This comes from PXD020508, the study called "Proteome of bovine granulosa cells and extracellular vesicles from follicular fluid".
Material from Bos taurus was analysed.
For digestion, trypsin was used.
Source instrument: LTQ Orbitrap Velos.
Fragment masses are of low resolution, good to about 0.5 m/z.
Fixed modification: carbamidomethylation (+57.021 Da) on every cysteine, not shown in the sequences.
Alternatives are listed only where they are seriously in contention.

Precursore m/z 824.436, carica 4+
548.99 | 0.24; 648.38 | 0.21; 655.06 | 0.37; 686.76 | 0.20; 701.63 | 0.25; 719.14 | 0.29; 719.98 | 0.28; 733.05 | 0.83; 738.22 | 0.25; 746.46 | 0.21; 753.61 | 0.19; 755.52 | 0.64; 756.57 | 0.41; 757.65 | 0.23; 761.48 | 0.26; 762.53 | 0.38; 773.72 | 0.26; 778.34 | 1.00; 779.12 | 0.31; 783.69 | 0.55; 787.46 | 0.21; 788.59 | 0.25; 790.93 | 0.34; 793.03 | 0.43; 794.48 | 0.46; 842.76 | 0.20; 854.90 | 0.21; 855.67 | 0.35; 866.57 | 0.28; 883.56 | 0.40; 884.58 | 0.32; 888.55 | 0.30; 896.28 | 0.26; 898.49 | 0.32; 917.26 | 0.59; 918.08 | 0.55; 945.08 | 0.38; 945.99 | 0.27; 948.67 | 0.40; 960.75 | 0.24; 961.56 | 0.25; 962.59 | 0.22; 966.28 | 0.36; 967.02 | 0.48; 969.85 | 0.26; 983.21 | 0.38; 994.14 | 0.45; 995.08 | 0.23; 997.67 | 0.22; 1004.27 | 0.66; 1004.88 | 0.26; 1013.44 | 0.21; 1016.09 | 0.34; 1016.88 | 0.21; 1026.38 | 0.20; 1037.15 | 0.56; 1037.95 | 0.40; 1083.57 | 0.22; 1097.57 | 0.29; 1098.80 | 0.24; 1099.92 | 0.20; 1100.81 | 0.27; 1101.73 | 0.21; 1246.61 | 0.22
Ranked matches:
1. SVVLM(ox)SHLGRPDGVPM(ox)PDKYSLQPVAVELK | 99%
Mods: oxidation on M5 and oxidation on M16 | Chemical formula: C146H240N38O44S2 | Backbone bonds with an ion: 12 of 29
Marked peaks: 548.99 (b10++), 655.06 (b12++), 701.63 (y19+++), 733.05 (b14++), 755.52 (y7), 756.57 (y7 isotope), 842.76 (y23+++), 854.90 (b16++), 883.56 (y8 or b8), 917.26 (y25+++), 994.14 (y18++), 1004.27 (y27+++), 1037.15 (y28+++), 1083.57 (y10), 1246.61 (y11)